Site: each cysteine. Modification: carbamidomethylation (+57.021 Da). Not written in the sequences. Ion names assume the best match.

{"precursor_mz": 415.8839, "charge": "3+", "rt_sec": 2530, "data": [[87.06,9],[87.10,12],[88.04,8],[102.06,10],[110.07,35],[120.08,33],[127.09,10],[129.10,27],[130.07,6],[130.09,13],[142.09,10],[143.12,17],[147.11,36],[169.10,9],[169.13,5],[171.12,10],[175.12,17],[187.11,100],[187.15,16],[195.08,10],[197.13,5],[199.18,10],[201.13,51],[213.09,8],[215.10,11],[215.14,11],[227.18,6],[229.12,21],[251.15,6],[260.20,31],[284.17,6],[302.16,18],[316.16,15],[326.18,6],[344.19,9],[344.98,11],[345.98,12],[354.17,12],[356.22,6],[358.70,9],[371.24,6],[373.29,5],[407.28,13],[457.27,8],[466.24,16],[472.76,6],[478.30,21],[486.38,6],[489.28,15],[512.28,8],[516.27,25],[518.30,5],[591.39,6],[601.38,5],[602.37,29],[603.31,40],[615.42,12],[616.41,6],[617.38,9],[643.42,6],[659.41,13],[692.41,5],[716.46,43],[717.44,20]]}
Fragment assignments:
175.12 → y1 +R
466.24 → y3 +QY
603.31 → y4 +H
302.16 → y4++
358.70 → y5++ +L
472.76 → y7++ +DL
516.27 → y8++ +S
215.10 → b2 +DV
88.04 → a1
187.11 → a2
110.07 → imm(H)
Putative IDs:
1. DVSDLLHQYR [0.99]
Mods: none | Elemental formula: C54H84N16O18 | Theoretical neutral mass: 1244.6149 Da | Precursor mass error: +12.0 ppm | Protein's organism: Homo sapiens | Precursor neutral mass: 1244.630 Da | Residues whose order the peaks leave open: D1-V2, D4-L5, Q8-Y9

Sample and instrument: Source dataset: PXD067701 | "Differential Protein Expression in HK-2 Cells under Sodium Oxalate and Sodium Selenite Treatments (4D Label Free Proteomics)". Sample source (organism): Homo sapiens. The sample: strain: HK-2; material: cells. The digesting enzyme was trypsin. Instrument used: Q Exactive. Fragmentation used: HCD.